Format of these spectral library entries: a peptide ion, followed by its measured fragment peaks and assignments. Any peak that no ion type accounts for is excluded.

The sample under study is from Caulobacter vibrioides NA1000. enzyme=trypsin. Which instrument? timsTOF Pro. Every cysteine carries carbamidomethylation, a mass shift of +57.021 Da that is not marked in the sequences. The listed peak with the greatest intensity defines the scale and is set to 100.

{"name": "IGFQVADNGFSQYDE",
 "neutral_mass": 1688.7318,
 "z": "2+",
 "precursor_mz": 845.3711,
 "ions": [[263.085,44,"y2"],[426.150,100,"y3"],[446.238,63,"b4"],[536.194,82,"y4-H2O"],[545.306,56,"b5"],[554.207,92,"y4"],[598.330,37,"b6-H2O"],[616.343,64,"b6"],[623.225,34,"y5-H2O"],[902.446,37,"b9"],[1049.508,49,"b10"],[1050.512,53,"b10 13C"],[1264.603,35,"b12"]]}
Confidence in the match: almost certain

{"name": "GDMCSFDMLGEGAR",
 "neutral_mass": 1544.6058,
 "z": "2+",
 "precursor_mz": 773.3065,
 "ions": [[303.172,27,"y3"],[432.214,25,"y4"],[464.125,31,"b4"],[489.245,66,"y5"],[585.290,32,"y6-NH3"],[602.322,79,"y6"],[621.760,51,"y11²⁺"],[687.289,91,"y12²⁺"],[733.366,43,"y7"],[848.392,100,"y8"],[995.473,26,"y9"],[1082.494,61,"y10"]]}
Confidence in the match: almost certain

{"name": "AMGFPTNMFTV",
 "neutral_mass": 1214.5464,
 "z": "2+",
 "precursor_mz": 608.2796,
 "ions": [[260.104,18,"b3"],[407.172,29,"b4"],[605.268,20,"b6"],[692.306,30,"internal PTNMFT"],[694.309,28,"y6-H2O"],[719.315,41,"b7"],[809.380,74,"y7"],[822.358,17,"a8"],[833.333,35,"b8-NH3"],[850.356,100,"b8"]]}
Confidence in the match: almost certain